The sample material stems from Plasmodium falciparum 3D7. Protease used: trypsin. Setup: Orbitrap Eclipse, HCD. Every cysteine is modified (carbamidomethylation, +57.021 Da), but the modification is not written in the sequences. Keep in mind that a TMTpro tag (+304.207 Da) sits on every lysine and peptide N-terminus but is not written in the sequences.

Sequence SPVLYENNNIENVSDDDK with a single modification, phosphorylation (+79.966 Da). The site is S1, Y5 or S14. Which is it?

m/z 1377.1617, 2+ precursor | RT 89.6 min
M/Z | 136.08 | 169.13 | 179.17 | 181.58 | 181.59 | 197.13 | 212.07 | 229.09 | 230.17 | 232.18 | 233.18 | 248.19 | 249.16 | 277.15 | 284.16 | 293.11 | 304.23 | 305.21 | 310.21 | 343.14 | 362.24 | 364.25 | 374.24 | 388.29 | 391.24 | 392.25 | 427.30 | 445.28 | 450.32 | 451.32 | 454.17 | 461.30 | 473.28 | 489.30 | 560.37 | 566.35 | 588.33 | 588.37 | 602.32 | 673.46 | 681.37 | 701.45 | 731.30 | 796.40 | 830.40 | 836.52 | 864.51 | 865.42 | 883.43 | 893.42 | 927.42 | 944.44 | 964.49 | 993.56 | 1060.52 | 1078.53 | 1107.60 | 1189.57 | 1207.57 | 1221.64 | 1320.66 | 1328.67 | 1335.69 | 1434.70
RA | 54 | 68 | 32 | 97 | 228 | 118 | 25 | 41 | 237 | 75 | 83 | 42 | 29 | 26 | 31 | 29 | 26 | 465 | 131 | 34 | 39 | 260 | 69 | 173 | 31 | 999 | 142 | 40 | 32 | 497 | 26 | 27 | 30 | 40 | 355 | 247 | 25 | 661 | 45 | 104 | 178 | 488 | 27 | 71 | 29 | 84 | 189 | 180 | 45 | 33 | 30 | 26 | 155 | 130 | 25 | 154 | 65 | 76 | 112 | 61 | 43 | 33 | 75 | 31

The answer is S14, corresponding to SPVLYENNNIENVS(+79.97)DDDK. The ion evidence from b5 at 864.51, b6 at 993.56 and b9 at 1335.69 matches a modified S14 and not a modification on Y5. The site that agrees with b1 at 392.25, b3 at 588.37 and b4 at 701.45 is S14 and not S1.

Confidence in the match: 99%
Assigned peaks: [(136.08, "imm Y"), (169.13, "int PV-CO"), (197.13, "int PV"), (229.09, "int NN"), (249.16, "int LY-CO"), (277.15, "int LY"), (293.11, "int YE"), (305.21, "whole tag"), (310.21, "int PVL"), (343.14, "int NNN"), (364.25, "a1"), (392.25, "b1"), (451.32, "y1"), (461.30, "a2"), (473.28, "int PVLY"), (489.30, "b2"), (560.37, "a3"), (566.35, "y2"), (588.37, "b3"), (602.32, "int PVLYE"), (673.46, "a4"), (681.37, "y3"), (701.45, "b4"), (796.40, "y4"), (836.52, "a5"), (864.51, "b5"), (865.42, "y5-H3PO4"), (964.49, "y6-H3PO4"), (993.56, "b6"), (1078.53, "y7-H3PO4"), (1107.60, "b7"), (1207.57, "y8-H3PO4"), (1221.64, "b8"), (1320.66, "y9-H3PO4"), (1335.69, "b9"), (1434.70, "y10-H3PO4")]